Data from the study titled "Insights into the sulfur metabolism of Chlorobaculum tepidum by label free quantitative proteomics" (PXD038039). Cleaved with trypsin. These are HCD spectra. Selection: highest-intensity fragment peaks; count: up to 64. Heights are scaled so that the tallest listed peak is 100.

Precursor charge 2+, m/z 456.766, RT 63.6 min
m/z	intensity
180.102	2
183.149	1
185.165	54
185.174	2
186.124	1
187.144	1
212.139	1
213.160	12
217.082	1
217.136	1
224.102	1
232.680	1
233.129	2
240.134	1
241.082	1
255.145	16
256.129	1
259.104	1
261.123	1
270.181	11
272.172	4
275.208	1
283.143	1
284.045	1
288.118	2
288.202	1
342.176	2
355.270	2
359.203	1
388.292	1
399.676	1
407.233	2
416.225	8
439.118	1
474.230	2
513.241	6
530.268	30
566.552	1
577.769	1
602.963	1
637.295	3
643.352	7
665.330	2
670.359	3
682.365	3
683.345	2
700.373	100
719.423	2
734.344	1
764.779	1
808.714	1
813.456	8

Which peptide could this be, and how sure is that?
VIGINGSPR
P(correct): 99%
Next best: none

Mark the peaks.
272.172 (y2 +PR), 359.203 (y3 +S), 416.225 (y4 +G), 530.268 (y5 +N), 643.352 (y6 +I), 700.373 (y7 +G), 813.456 (y8 +I), 407.233 (y8++), 213.160 (b2 +VI), 270.181 (b3 +G), 255.145 (y2-NH3), 342.176 (y3-NH3), 513.241 (y5-NH3), 682.365 (y7-H2O), 683.345 (y7-NH3), 185.165 (a2), 259.104 (internal NGS)

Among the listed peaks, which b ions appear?
b2 and b3.

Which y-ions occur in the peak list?
y2, y3, y4, y5, y6, y7 and y8.